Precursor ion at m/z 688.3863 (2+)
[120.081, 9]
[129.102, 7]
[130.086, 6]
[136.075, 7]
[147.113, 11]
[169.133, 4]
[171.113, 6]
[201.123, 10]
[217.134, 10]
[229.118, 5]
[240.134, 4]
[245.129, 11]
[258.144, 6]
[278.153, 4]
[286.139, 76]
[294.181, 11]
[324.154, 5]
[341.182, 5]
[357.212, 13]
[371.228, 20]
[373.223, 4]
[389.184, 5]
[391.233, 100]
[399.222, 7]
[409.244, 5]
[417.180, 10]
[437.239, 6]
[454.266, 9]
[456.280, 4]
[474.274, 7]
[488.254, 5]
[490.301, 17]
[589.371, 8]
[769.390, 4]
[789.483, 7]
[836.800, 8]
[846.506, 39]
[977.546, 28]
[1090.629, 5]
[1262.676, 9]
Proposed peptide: IGDLMGTVVVPFK
Confidence: near certain, 99%
Modifications: none
Calculated mass: 1374.7581 Da
Precursor mass error: -0.0 ppm
Peaks accounted for: y1+ = 147.113, y2+ = 294.181, y3+ = 391.233, y4+ = 490.301, y5+ = 589.371, y7+ = 789.483, y8+ = 846.506, y9+ = 977.546, y10+ = 1090.629, y12+ = 1262.676, b2+ = 171.113, b3+ = 286.139, b4+ = 399.222, y1-H2O+ = 129.102, y1-NH3+ = 130.086, y3-H2O+ = 373.223, b8-H2O+ = 769.390, a3+ = 258.144, a4+ = 371.228, internal TV = 201.123, internal DL = 229.118, internal LM = 245.129, internal GTVV = 357.212, internal MGTV = 389.184, internal GDLM = 417.180, F immonium = 120.081

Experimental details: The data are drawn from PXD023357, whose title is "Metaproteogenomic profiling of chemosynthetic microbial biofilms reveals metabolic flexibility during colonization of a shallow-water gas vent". Recorded for this sample: organism: microbial mat metagenome (Epsilon- and Gammaproteobacteria); material: filamentous microbial biofilm; setting: shallow-water marine gas vent, about 3 m depth; extract: total protein, Laemmli buffer and urea, in-gel trypsin digest; method: label-free nanoLC-MS/MS, C18, Q Exactive HF, data-dependent acquisition. Enzymatic digestion was performed using trypsin.